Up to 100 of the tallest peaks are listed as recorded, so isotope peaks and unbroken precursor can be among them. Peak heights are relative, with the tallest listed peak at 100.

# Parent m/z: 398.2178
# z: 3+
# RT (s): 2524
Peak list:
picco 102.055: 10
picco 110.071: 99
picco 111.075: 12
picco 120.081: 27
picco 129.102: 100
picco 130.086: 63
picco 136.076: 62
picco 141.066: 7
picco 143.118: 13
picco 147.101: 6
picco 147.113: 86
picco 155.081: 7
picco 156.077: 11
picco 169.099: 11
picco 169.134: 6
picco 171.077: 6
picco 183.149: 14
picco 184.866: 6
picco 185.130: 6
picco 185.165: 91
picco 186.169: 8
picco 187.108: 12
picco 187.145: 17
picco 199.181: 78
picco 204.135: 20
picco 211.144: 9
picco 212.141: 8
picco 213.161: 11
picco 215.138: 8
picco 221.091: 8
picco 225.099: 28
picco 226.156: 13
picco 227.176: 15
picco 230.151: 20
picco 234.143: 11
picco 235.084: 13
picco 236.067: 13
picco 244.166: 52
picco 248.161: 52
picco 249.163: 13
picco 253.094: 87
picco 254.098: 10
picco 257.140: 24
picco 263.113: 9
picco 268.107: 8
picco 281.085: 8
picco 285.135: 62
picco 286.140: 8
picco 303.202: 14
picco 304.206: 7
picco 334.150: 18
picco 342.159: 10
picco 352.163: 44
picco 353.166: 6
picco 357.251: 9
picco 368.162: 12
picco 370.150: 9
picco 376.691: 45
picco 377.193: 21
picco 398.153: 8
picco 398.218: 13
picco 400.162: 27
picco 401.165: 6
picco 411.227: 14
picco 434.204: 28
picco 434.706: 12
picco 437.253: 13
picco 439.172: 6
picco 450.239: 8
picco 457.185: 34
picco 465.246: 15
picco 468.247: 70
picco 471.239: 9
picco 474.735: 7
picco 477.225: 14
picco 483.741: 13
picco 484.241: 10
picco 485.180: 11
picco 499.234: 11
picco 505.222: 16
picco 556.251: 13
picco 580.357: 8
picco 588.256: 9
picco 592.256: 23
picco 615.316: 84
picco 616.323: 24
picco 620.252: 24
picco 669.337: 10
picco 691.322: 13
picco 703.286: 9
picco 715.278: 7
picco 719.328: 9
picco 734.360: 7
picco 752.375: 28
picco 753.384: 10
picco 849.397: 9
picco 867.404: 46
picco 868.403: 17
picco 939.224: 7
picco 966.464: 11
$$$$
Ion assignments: {"147.113": "y1", "248.161": "y2", "411.227": "y3", "468.247": "y4", "615.316": "y5", "752.375": "y6", "376.691": "y6 2+", "867.404": "y7", "434.204": "y7 2+", "966.464": "y8", "483.741": "y8 2+", "227.176": "b2", "129.102": "y1-H2O", "130.086": "y1-NH3", "230.151": "y2-H2O", "450.239": "y4-H2O", "734.360": "y6-H2O", "849.397": "y7-H2O", "474.735": "y8-H2O 2+", "199.181": "a2", "398.218": "precursor 3+", "185.165": "internal-LV-CO", "213.161": "internal-LV", "221.091": "internal-GY", "225.099": "internal-DH-CO", "253.094": "internal-DH", "257.140": "internal-HF-CO", "285.135": "internal-HF", "342.159": "internal-HFG", "352.163": "internal-VDH", "368.162": "internal-FGY", "400.162": "internal-DHF", "457.185": "internal-DHFG", "465.246": "internal-LVDH", "499.234": "internal-VDHF", "505.222": "internal-HFGY", "110.071": "Imm-H", "120.081": "Imm-F", "136.076": "Imm-Y", "111.075": "Imm-H isotope", "186.169": "internal-LV-CO isotope", "249.163": "y2 isotope", "254.098": "internal-DH isotope", "286.140": "internal-HF isotope", "353.166": "internal-VDH isotope", "377.193": "y6 2+ isotope", "401.165": "internal-DHF isotope", "434.706": "y7 2+ isotope", "484.241": "y8 2+ isotope", "616.323": "y5 isotope", "753.384": "y6 isotope", "868.403": "y7 isotope"}
Best candidate: ILVDHFGYTK (99%)
Mods: none
Theoretical neutral mass: 1191.6288 Da
Matched intensity: 75%
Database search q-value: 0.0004
Protein match: Apolipoprotein B-100 isoform X1 (APOB, A0A6J2FF83)
Species: Zalophus californianus

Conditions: Origin (species): Zalophus californianus. Sample details: material: plasma, undepleted. The proteins were cleaved with trypsin. Acquired on Orbitrap Fusion Lumos.